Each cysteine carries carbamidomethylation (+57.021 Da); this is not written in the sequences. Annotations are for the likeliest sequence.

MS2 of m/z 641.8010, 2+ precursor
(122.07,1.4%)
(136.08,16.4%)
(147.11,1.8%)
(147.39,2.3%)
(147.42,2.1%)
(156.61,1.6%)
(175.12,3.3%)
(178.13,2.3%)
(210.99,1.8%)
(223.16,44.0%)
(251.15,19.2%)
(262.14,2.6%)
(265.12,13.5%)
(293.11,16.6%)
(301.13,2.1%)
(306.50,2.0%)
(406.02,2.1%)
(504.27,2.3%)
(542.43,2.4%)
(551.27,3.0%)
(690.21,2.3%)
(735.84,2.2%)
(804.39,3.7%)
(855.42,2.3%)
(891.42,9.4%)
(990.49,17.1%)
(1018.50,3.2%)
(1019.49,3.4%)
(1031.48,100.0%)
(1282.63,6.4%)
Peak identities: y1 = 147.11 | y2 = 262.14 | y4 = 504.27 | y6 = 804.39 | y7 = 891.42 | y8 = 990.49 | b2 = 293.11 | y9-H2O^2 = 551.27 | a2 = 265.12 | immonium Y = 136.08
Candidate: YEVSYHLEDK
Match probability: 0.99
PTMs: none
Elemental formula: C58H83N13O20
Precursor error: -0.2 ppm
Matched intensity: 29%
Cleavages seen: 6 of 9
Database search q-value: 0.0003
From protein: Hemolin (LOC113505655, A0A7E5WUP1)
Measured neutral mass: 1281.587 Da
Stretches of unproven order: Y1-E2, Y5-H6, L7-E8

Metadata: The study's record names Spodoptera frugiperda and Trichoplusia ni. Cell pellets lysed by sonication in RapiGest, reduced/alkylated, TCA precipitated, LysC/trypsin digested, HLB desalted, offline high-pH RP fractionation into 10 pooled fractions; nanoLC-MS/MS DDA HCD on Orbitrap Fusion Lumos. Sample conditions: strain: High Five; material: cells; extract: tryptic peptides, high pH reversed-phase prefractionated; method: MaxQuant Andromeda peak list, HCD FTMS. The peptides result from digestion with trypsin. Multiply charged fragments may be listed at their singly charged m/z, since the data were charge-deconvoluted.